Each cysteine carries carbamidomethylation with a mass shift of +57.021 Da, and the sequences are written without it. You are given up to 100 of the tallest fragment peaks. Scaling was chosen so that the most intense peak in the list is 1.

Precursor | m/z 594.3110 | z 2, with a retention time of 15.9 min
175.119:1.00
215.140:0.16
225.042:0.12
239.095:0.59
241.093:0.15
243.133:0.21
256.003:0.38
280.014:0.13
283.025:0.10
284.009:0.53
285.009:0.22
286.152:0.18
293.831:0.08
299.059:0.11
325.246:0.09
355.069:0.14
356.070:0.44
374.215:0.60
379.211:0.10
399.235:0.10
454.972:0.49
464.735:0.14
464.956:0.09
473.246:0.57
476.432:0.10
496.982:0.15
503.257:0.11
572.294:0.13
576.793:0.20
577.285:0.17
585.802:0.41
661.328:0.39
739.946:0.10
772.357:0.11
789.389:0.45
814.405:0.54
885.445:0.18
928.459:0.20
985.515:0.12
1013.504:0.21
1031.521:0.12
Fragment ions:
y1: 175.12
y3: 374.22
y4: 503.26
y6: 661.33
y7: 789.39
y8++: 473.25
b2: 243.13
b3: 399.24
b7: 814.41
b8: 885.45
b9: 1013.50
y2-NH3: 286.15
y7-NH3: 772.36
y8-NH3: 928.46
y8-NH3++: 464.74
a2: 215.14
precursor-NH3++: 585.80
Sequence: LERQGTEAQR
Confidence: 99%
Mods: none
Chemical formula: C47H82N18O18
Calculated monoisotopic mass: 1186.6054 Da
Error: +1.7 ppm
Protein match: Filensin (BFSP1, Q12934)
Residues: 109-118
Precursor neutral mass: 1186.607 Da

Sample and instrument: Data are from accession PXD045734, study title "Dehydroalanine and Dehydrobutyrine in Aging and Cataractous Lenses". The sample comes from Homo sapiens. Sample details: material: lens fiber cells; extract: urea-insoluble fraction; lens region: inner nucleus. Digestion of the proteins employed trypsin. Instrument used: Q Exactive. Fragmentation used: HCD.